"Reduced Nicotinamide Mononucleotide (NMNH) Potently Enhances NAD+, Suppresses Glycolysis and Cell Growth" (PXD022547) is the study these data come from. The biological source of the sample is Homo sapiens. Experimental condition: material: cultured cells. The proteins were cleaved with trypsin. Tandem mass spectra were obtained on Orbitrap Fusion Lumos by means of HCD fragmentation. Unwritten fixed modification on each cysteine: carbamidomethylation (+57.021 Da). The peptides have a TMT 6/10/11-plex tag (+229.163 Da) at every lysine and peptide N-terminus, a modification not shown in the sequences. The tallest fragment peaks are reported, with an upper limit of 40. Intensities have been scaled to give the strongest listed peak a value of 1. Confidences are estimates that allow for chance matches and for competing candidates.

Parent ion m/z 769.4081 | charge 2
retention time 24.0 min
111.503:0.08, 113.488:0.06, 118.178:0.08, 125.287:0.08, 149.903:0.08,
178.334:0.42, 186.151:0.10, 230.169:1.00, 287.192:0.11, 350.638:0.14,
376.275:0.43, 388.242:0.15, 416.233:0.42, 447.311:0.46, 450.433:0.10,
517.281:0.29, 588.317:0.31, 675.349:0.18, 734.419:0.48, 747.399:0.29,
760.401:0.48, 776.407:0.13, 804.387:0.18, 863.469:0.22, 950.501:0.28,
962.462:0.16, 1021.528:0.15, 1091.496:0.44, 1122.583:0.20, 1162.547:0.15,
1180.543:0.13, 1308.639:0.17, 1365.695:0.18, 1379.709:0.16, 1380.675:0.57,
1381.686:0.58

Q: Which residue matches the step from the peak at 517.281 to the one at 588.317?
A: Observed 71.036, residue mass 71.037, matched to alanine (A).

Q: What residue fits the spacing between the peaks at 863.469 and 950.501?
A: Measured gap 87.032 versus residue mass 87.032: a match to serine (S).

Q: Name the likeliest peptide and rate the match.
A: GETASEGTEAK - 99%

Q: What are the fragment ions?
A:
376.28  y1+
447.31  y2+
734.42  y5+
863.47  y6+
950.50  y7+
1021.53  y8+
1122.58  y9+
287.19  b1+
416.23  b2+
517.28  b3+
588.32  b4+
675.35  b5+
804.39  b6+
962.46  b8+
1091.50  b9+
1162.55  b10+
388.24  a2+
760.40  precursor-H2O++
230.17  cleaved tag